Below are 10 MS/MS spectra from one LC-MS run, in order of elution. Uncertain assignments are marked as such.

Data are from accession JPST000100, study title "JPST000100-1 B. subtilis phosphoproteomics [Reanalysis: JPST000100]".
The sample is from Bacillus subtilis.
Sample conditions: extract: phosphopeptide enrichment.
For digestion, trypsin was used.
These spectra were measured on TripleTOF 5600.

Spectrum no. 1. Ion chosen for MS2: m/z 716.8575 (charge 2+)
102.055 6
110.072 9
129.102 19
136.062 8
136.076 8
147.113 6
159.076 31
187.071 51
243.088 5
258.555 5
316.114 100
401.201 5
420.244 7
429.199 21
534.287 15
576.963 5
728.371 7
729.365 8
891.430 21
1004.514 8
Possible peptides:
1) DAEIIYGHNATTK [0.99]
PTMs: none
Chemical formula: C62H97N17O22
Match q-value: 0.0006
Protein: Mannose-6-phosphate isomerase ManA (manA, O31646)
Taxon: Bacillus subtilis
Residues the ladder does not order: D1-A2, G7-H8, A10-T12
Assigned peaks:
  102.055 imm. E
  110.072 imm. H
  129.102 y1-H2O+
  136.076 imm. Y
  147.113 y1+
  159.076 a2+
  187.071 b2+
  316.114 b3+
  401.201 a4+
  420.244 y4+
  429.199 b4+
  534.287 y5+
  728.371 y7+
  891.430 y8+
  1004.514 y9+

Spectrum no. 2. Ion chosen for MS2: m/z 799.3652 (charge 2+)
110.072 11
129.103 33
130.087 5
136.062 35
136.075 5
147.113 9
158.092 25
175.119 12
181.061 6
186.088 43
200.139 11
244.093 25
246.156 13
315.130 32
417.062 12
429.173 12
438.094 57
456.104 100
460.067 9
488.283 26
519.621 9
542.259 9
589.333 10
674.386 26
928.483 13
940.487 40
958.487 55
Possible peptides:
1) NAENISS(ph)QSVEIAR [0.60]
2) NAENIS(ph)SQSVEIAR [0.35]
Protein: Uncharacterized protein YceH (yceH, O34833)
Taxon: Bacillus subtilis
Assigned peaks under the best match:
  158.092 a2+
  175.119 y1+
  186.088 b2+
  246.156 y2+
  315.130 b3+
  429.173 b4+
  488.283 y4+
  542.259 b5+
  674.386 y6+
  958.487 y9-H3PO4+

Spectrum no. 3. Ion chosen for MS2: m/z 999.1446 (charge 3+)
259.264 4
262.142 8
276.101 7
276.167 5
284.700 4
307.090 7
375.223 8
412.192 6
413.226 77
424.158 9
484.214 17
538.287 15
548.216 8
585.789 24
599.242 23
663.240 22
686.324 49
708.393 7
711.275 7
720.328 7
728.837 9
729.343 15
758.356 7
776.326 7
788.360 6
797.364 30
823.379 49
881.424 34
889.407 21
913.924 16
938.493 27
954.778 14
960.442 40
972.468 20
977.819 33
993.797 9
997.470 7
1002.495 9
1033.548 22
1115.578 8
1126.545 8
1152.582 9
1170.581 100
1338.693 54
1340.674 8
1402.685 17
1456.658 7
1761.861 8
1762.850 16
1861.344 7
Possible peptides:
1) M(ox)REDDLLIITADHGNDPIHHGTDHTR [0.99]
PTMs: oxidation on M1
Chemical formula: C124H195N41O44S
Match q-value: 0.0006
Protein: Phosphopentomutase (drm, P46353)
Taxon: Bacillus subtilis
Residues the ladder does not order: M1-D4, T10-D12, G14-D16, P17-I18, G21-D23, T25-R26
Assigned peaks:
  276.167 y2+
  412.192 y7++
  413.226 y3+
  424.158 int. DHGN
  484.214 b4-CH4SO+
  548.216 b4+
  585.789 y10++
  599.242 b5-CH4SO+
  663.240 b5+
  686.324 y6+
  720.328 y13-NH3++
  728.837 y13++
  729.343 y13++ isotope
  776.326 b6+
  788.360 y14-H2O++
  797.364 y14++
  823.379 y7+
  889.407 b7+
  938.493 b8-CH4SO+
  960.442 y8+
  997.470 y18++
  1002.495 b8+
  1115.578 b9+
  1152.582 y10-H2O+
  1170.581 y10+
  1338.693 b12-CH4SO+
  1402.685 b12+
  1456.658 y13+

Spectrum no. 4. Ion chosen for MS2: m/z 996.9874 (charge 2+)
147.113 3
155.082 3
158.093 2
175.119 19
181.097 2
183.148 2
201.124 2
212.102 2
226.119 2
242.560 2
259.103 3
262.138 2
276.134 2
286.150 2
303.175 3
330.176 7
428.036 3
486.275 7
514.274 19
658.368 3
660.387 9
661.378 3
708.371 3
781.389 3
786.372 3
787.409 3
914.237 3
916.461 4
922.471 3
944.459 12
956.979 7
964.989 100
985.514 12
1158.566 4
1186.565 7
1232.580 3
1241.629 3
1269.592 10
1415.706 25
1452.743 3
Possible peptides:
1) SGGGVRPGFEGGQM(ox)PLFQR [0.90]
PTMs: oxidation on M14
Chemical formula: C86H133N27O26S
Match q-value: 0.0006
Protein: Large ribosomal subunit protein uL15 (rplO, P19946)
Taxon: Bacillus subtilis
Residues the ladder does not order: S1-G4, V5-R6, P7-E10, G11-Q13, P15-F17
Assigned peaks:
  158.093 y1-NH3+
  175.119 y1+
  259.103 b4+
  286.150 y2-NH3+
  303.175 y2+
  486.275 a6+
  514.274 b6+
  660.387 y5+
  916.461 a10+
  944.459 b10+
  964.989 precursor-CH4SO++
  1158.566 a13+
  1186.565 b13+
  1269.592 b14-CH4SO+
  1415.706 y13-CH4SO+

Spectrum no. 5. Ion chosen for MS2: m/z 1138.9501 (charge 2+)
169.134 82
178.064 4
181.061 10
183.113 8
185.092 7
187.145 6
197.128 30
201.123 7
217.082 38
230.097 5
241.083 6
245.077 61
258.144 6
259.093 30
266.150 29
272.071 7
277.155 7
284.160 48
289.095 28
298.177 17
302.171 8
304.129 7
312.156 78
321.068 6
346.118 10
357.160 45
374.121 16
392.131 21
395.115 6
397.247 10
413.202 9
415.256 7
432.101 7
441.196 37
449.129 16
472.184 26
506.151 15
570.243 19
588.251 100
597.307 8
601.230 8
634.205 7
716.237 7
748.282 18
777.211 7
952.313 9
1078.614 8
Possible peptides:
1) VTTLYGTC(cam)C(cam)GQC(cam)QC(cam)PVDEE [0.90]
PTMs: carbamidomethylation on C8, carbamidomethylation on C9, carbamidomethylation on C12 and carbamidomethylation on C14
Chemical formula: C90H141N25O36S4
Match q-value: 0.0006
Protein: Uncharacterized protein YkzW (ykzW, C0H410)
Taxon: Bacillus subtilis
Residues the ladder does not order: V1-T2, Y5-Q13, P15-V16, D17-E19
Assigned peaks:
  183.113 b2-H2O+
  201.123 b2+
  259.093 y2-H2O+
  284.160 b3-H2O+
  302.171 b3+
  312.156 int. PVD
  346.118 int. C(cam)GQ
  357.160 int. C(cam)PV
  374.121 y3-H2O+
  392.131 y3+
  397.247 b4-H2O+
  415.256 b4+
  441.196 int. PVDE
  449.129 int. C(cam)QC(cam)
  472.184 int. C(cam)PVD
  506.151 int. C(cam)C(cam)GQ
  570.243 y5-H2O+
  588.251 y5+
  748.282 y6+

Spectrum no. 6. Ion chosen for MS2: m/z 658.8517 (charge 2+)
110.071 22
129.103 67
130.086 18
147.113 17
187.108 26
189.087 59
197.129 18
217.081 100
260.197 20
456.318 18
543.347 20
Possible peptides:
1) SELESIDSPVIK [0.90]
PTMs: none
Chemical formula: C57H97N13O22
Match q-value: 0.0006
Protein: Ornithine aminotransferase (rocD, P38021)
Taxon: Bacillus subtilis
Residues the ladder does not order: S1-E2, L3-D7, P9-V10
Assigned peaks:
  129.103 y1-H2O+
  130.086 y1-NH3+
  147.113 y1+
  189.087 a2+
  197.129 int. PV
  217.081 b2+
  260.197 y2+
  456.318 y4+
  543.347 y5+

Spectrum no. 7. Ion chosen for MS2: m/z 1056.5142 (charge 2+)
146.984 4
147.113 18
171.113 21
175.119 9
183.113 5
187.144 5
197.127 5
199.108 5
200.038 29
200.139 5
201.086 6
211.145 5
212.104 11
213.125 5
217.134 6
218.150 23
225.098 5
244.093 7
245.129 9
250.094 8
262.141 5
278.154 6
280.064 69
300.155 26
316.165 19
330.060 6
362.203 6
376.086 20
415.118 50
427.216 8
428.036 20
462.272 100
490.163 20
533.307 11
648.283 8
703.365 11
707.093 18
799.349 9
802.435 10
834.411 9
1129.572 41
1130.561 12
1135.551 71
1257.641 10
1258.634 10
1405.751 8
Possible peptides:
1) VAEYGTSFGAPTEVENELAK [0.90]
PTMs: none
Chemical formula: C93H142N22O34
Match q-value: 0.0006
Protein: Glutamate-1-semialdehyde 2,1-aminomutase (hemL, P30949)
Taxon: Bacillus subtilis
Residues the ladder does not order: V1-A2, Y4-F8, G9-A10, P11-E13, E15-L18
Assigned peaks:
  147.113 y1+
  171.113 b2+
  200.139 y2-H2O+
  218.150 y2+
  300.155 b3+
  427.216 int. PTEV
  703.365 y6+
  802.435 y7+
  1129.572 y10+
  1257.641 y12+
  1258.634 y12+ isotope

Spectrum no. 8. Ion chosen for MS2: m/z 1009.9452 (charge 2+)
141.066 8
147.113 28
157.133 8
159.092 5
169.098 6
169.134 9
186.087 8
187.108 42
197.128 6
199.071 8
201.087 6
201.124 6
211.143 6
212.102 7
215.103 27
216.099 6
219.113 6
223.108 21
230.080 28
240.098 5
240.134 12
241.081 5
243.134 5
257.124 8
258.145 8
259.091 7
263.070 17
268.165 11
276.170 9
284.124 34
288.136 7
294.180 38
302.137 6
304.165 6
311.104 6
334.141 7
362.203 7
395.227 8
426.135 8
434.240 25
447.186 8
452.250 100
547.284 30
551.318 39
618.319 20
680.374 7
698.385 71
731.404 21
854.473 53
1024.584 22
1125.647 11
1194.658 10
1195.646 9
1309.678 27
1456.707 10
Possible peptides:
1) DVSYM(ox)DS(ph)TGLGVFVGTFK [0.80]
2) DVSYM(ox)DST(ph)GLGVFVGTFK [0.15]
Protein: Anti-sigma-B factor antagonist (rsbV, P17903)
Taxon: Bacillus subtilis
Assigned peaks under the best match:
  147.113 y1+
  187.108 a2+
  215.103 b2+
  240.134 int. VGT-H2O
  258.145 int. VGT
  263.070 int. M(ox)D
  276.170 y2-H2O+
  284.124 b3-H2O+
  294.180 y2+
  302.137 b3+
  304.165 int. GVF
  311.104 int. YM(ox)
  395.227 y3+
  426.135 int. YM(ox)D
  434.240 y4-H2O+
  447.186 b4-H2O+
  452.250 y4+
  551.318 y5+
  680.374 y6-H2O+
  698.385 y6+
  854.473 y8+
  1024.584 y10+
  1125.647 y11+
  1194.658 y12-H3PO4+
  1309.678 y13-H3PO4+
  1456.707 y14-H3PO4+

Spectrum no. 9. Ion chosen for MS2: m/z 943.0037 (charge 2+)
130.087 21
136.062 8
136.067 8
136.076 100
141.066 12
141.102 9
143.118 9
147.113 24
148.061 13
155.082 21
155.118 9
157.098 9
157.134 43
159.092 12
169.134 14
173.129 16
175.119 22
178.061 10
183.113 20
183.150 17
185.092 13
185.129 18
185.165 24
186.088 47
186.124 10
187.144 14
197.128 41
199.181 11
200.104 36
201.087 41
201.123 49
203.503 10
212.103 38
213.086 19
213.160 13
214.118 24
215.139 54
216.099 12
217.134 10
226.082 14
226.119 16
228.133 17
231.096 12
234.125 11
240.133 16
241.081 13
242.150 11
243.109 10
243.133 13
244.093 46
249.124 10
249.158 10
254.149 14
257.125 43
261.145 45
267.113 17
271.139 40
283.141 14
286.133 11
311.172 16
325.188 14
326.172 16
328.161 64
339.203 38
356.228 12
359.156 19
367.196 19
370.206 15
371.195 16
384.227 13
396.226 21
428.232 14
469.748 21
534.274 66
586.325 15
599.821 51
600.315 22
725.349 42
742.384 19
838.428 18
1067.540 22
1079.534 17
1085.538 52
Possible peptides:
1) QAAITQEITEIVGGAAALE [0.90]
PTMs: none
Chemical formula: C81H137N21O30
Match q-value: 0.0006
Protein: ATP synthase gamma chain (atpG, P37810)
Taxon: Bacillus subtilis
Residues the ladder does not order: Q1-A2, T5-E7, I8-E10, I11-A17
Assigned peaks:
  148.061 y1+
  200.104 b2+
  243.133 y2-H2O+
  261.145 y2+
  271.139 b3+
  356.228 a4+
  367.196 b4-NH3+
  384.227 b4+
  725.349 b7-NH3+
  742.384 b7+
  838.428 b8-NH3+
  1067.540 b10-H2O+
  1085.538 b10+

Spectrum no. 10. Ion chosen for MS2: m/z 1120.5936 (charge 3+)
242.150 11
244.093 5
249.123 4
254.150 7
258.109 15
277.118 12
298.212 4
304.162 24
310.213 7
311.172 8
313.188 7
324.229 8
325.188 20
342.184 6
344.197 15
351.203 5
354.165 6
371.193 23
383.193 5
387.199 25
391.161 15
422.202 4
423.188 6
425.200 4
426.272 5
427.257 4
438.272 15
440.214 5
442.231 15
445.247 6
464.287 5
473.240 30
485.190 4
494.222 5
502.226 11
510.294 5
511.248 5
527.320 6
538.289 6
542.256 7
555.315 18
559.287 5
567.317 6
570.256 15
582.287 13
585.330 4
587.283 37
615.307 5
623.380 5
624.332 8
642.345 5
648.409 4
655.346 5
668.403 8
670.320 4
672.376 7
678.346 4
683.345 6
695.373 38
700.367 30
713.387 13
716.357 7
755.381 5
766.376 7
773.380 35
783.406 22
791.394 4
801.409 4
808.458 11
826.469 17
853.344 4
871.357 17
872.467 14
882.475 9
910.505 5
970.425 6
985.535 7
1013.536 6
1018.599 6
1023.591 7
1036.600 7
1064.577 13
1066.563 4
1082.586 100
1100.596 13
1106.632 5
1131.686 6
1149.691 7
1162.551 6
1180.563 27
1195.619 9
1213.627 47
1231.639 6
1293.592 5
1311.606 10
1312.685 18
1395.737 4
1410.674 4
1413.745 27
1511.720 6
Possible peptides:
1) IALQELSAPLIPVFENITVMPLVGTIDT(ph)ER [0.99]
PTMs: phosphorylation on T28
Chemical formula: C149H248N35O48PS
Protein: RsbT co-antagonist protein RsbRA (rsbRA, P42409)
Taxon: Bacillus subtilis
Residues the ladder does not order: I1-L3, S7-A8, P9-L10, P12-I17, G24-T28, E29-R30
Assigned peaks:
  242.150 int. LQ
  244.093 int. EN
  249.123 int. FE-CO
  258.109 int. QE
  277.118 int. FE
  298.212 b3+
  304.162 y2+
  310.213 int. IPV
  313.188 int. ALQ
  324.229 int. PLI
  342.184 int. MPL
  344.197 int. PVF
  371.193 int. LQE
  387.199 y3-H3PO4+
  391.161 int. FEN
  426.272 b4+
  442.231 int. ALQE
  445.247 int. ITVM
  473.240 int. PVFE
  502.226 y4-H3PO4+
  527.320 a5+
  538.289 b5-NH3+
  542.256 y9++
  555.315 b5+
  587.283 int. PVFEN
  615.307 y5-H3PO4+
  668.403 b6+
  700.367 int. PVFENI
  716.357 y6-H3PO4+
  773.380 y7-H3PO4+
  808.458 b8-H2O+
  826.469 b8+
  853.344 y7-H2O+
  871.357 y7+
  970.425 y8+
  985.535 y9-H3PO4+
  1018.599 b10-H2O+
  1036.600 b10+
  1082.586 y10-H3PO4+
  1131.686 b11-H2O+
  1149.691 b11+
  1162.551 y10-H2O+
  1180.563 y10+
  1213.627 y11-H3PO4+
  1293.592 y11-H2O+
  1311.606 y11+
  1312.685 y12-H3PO4+
  1410.674 y12+
  1413.745 y13-H3PO4+
  1511.720 y13+